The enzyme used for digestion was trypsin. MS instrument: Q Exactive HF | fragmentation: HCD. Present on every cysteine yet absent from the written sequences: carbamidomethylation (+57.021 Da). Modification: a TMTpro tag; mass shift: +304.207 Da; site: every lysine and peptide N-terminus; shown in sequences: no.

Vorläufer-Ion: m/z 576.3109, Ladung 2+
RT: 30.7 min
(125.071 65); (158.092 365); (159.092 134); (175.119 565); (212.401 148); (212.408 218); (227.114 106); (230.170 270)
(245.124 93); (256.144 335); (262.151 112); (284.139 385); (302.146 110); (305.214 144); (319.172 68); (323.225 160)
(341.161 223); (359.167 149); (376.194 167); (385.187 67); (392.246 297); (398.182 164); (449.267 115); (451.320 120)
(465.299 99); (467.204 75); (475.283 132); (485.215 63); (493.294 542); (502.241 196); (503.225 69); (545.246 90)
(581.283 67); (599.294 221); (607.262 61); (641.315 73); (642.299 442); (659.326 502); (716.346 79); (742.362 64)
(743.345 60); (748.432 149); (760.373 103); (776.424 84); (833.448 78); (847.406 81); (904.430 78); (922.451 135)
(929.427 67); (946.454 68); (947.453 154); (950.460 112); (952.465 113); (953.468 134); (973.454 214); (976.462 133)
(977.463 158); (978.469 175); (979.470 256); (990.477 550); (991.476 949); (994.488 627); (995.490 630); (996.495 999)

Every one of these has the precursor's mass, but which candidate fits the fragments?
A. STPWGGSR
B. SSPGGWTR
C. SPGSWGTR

Answer: A
Tally of matched b and y ions: 10 for A, 3 for B and 3 for C.

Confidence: confident, 99%
Annotated peaks: 175.119 [y1], 493.294 [b2], 659.326 [y6], 642.299 [y6-17], 158.092 [y1-17], 392.246 [b1], 341.161 [internal PWG], 376.194 [y4], 398.182 [internal PWGG], 359.167 [y4-17], 748.432 [a4], 305.214 [cleaved tag], 159.092 [immonium W], 475.283 [b2-18], 262.151 [y2], 302.146 [y3-17], 760.373 [y7], 465.299 [a2], 245.124 [y2-17], 545.246 [y5-17], 776.424 [b4], 833.448 [b5], 641.315 [y6-18], 319.172 [y3], 385.187 [internal TPW], 742.362 [y7-18], 485.215 [internal PWGGS], 743.345 [y7-17]